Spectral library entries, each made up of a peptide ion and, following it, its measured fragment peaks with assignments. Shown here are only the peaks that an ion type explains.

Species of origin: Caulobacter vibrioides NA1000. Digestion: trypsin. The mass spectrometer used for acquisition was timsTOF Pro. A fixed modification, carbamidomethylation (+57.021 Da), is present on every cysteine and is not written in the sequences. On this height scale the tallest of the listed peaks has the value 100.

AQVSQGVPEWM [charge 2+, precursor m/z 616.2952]
336.136(20) [y2]
413.183(15) [int PEW]
496.243(4) [b5-H2O]
514.263(4) [b5]
562.233(100) [y4]
571.278(7) [b6]
642.352(16) [a7]
652.344(14) [b7-H2O]
653.324(16) [b7-NH3]
670.352(55) [b7]
896.449(12) [b9]
1082.522(12) [b10]
Estimated confidence: 0.98

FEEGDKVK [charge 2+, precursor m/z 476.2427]
244.129(1) [int DK]
249.124(34) [a2]
277.116(19) [b2]
357.250(1) [y3-NH3]
374.275(9) [y3]
400.219(5) [int GDKV]
402.706(2) [y7++]
406.158(4) [b3]
430.195(6) [int EGDK]
489.295(1) [y4]
528.317(3) [y5-H2O]
546.324(40) [y5]
578.214(4) [b5]
657.356(22) [y6-H2O]
675.368(100) [y6]
706.299(2) [b6]
786.396(15) [y7-H2O]
804.407(55) [y7]
805.370(8) [b7]
951.479(33) [parent]
Estimated confidence: 0.99

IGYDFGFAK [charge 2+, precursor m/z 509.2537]
365.213(3) [y3]
422.242(11) [y4]
424.200(3) [y7++]
467.189(4) [int DFGF]
500.736(4) [parent-NH3++]
569.306(29) [y5]
684.336(39) [y6]
847.397(51) [y7]
904.419(100) [y8]
Estimated confidence: 0.99